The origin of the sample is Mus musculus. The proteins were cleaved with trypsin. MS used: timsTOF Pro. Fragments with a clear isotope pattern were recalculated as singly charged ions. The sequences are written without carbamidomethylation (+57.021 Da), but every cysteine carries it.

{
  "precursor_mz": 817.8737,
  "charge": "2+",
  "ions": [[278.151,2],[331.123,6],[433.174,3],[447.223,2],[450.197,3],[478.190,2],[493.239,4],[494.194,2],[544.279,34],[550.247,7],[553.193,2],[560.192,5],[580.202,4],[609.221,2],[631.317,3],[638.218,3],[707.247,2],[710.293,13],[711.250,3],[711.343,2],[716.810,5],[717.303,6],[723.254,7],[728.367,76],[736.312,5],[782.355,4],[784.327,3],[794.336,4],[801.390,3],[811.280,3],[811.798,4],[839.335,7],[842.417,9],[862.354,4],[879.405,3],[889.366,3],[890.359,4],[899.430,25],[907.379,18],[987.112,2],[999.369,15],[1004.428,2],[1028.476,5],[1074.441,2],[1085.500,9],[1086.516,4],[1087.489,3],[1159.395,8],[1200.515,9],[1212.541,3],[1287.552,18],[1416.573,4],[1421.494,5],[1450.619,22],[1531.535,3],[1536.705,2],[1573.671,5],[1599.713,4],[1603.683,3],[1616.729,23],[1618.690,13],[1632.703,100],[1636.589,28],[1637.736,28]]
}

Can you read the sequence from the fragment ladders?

Precursor m/z 817.8737 at 2+ works out to 1633.733 Da neutral mass.

y ladder from the C-terminus, baseline water + proton = 19.018:
y ion 447.223: +428.205 = residues left unassigned
y ion 544.279: +97.056 = P
y ion 631.317: +87.038 = S
y ion 728.367: +97.050 = P
y ion 842.417: +114.050 = N
y ion 899.430: +57.013 = G
y ion 1028.476: +129.046 = E
y ion 1085.500: +57.024 = G
y ion 1200.515: +115.015 = D
y ion 1287.552: +87.037 = S
y ion 1450.619: +163.067 = Y
From the last y ion up to MH+: 184.12 = tentatively A + L/I, order unknown

b series, N-terminal end first, starting from the mass of a proton (1.007):
b ion 550.247: +549.240 = residues left unassigned
b ion 736.312: +186.065 = tentatively W, or A + D, or E + G, order unknown
b ion 907.379: +171.067 = tentatively G + N, order unknown
b ion 1004.428: +97.049 = P

So far the sequence reads <184.12>YSDGEGNPSP<428.205>, with masses in place of the unread parts.

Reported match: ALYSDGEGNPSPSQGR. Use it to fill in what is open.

184.12 = AL (calculated 184.121)
428.205 = SQGR (calculated 428.213)
The whole peptide comes to 1633.733 Da, against 1633.733 measured.

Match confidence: confident
Matched peaks: 728.367 -> y7, 544.279 -> y5, 899.430 -> y9, 1450.619 -> y14, 907.379 -> b9, 1287.552 -> y13, 1085.500 -> y11, 842.417 -> y8, 1200.515 -> y12, 550.247 -> b5, 717.303 -> y14-NH3^2+, 716.810 -> y14-H2O^2+, 736.312 -> b7, 1028.476 -> y10, 890.359 -> b9-NH3, 782.355 -> y15^2+, 631.317 -> y6, 889.366 -> b9-H2O, 447.223 -> y4, 711.343 -> y7-NH3, 1074.441 -> b11-NH3, 1004.428 -> b10